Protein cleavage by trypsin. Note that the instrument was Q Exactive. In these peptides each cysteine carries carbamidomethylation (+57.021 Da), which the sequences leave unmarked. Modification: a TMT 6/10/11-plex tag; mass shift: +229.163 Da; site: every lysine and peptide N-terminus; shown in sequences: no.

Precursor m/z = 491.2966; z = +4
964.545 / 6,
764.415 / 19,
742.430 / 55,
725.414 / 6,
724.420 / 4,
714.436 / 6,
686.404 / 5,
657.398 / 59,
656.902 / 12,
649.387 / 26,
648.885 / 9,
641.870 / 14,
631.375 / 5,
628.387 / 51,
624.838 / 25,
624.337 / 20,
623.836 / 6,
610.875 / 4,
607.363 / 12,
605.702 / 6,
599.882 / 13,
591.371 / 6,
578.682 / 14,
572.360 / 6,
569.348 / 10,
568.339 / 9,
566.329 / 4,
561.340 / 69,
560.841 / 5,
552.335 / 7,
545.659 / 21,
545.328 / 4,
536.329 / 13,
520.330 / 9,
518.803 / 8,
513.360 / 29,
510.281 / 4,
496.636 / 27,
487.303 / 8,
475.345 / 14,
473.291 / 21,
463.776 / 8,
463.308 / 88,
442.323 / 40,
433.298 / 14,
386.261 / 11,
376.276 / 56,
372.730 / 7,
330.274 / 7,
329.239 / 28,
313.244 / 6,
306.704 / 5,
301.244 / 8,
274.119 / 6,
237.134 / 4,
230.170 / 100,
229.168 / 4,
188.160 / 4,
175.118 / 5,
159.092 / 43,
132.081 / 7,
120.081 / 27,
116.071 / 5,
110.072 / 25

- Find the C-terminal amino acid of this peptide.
  Lysine, i.e. K.

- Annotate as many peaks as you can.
  - imm. W, 159.092
- cleaved tag, 230.170
- internal WS, 274.119
- a1, 301.244
- b1, 329.239
- y1, 376.276
- b2, 442.323
- y2, 463.308
- internal KD, 473.291
- b3, 513.360
- y5-H2O++, 552.335
- y5++, 561.340
- internal VKD, 572.360
- b7-NH3++, 591.371
- b7++, 599.882
- y6++, 610.875
- b4, 628.387
- y3-H2O, 631.375
- b8-NH3++, 648.885
- y3, 649.387
- b8++, 657.398
- internal DNVK, 686.404
- a5, 714.436
- b5-H2O, 724.420
- y8++, 725.414
- b5, 742.430
- y4, 764.415

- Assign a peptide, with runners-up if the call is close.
  1. VIADNVKDWSK (99%)

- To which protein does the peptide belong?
  Triosephosphate isomerase (Tpi1, P17751), residues 150 to 160.

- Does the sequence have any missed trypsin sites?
  1 left uncut: after K7.

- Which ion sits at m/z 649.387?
  The ion at m/z 649.387 is y3, corresponding to the last 3 residues (WSK), charge 1+.